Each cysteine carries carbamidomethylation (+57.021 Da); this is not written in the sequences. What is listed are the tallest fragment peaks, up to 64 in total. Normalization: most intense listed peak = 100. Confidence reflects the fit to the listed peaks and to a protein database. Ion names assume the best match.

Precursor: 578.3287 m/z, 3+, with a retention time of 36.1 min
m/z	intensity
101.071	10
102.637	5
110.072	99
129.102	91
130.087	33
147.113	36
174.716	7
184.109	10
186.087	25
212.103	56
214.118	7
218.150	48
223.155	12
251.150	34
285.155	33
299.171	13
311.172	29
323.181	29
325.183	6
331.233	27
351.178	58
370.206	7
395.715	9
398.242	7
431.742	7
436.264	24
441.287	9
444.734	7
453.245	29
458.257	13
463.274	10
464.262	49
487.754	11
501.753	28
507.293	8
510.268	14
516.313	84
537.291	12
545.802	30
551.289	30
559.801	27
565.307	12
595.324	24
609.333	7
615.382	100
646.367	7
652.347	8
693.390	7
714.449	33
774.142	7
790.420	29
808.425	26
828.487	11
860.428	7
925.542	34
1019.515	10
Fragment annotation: 147.113 y1; 218.150 y2; 331.233 y3; 516.313 y5; 615.382 y6; 714.449 y7; 828.487 y8; 925.542 y9; 463.274 y9++; 507.293 y14+++; 214.118 b3; 351.178 b4; 464.262 b5; 565.307 b6; 808.425 b8; 453.245 b9++; 1019.515 b10; 510.268 b10++; 559.801 b11++; 609.333 b12++; 129.102 y1-H2O; 130.087 y1-NH3; 790.420 b8-H2O; 395.715 b8-H2O++; 444.734 b9-NH3++; 501.753 b10-NH3++; 551.289 b11-NH3++; 323.181 a4; 436.264 a5; 184.109 int PN-CO; 186.087 int GQ; 212.103 int PN; 223.155 int HL-CO; 251.150 int HL; 285.155 int VGQ; 299.171 int GQL; 311.172 int PNV; 370.206 int NVVG; 458.257 int LTKD; 101.071 immonium Q; 110.072 immonium H
Plausible peptides:
* GGVHLTKDPNVVGQLAK, secure
Modified residues: none | Molecular formula: C76H129N23O23 | Monoisotopic mass: 1731.9632 Da | Matched intensity: 89% | Bonds covered: 12 of 16 | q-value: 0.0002 | Organism: Homo sapiens | Neutral mass: 1731.964 Da | Residues whose order the peaks leave open: G1-V3, K7-D8, G13-Q14

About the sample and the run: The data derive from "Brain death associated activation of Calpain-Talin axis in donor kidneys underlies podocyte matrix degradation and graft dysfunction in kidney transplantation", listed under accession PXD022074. The sample was sourced from Homo sapiens. Conditions of this sample: run type: fraction series; material: kidney cortex biopsy, pooled; fraction: gel slice 15. Cleavage enzyme: trypsin. MS instrument: Q Exactive HF.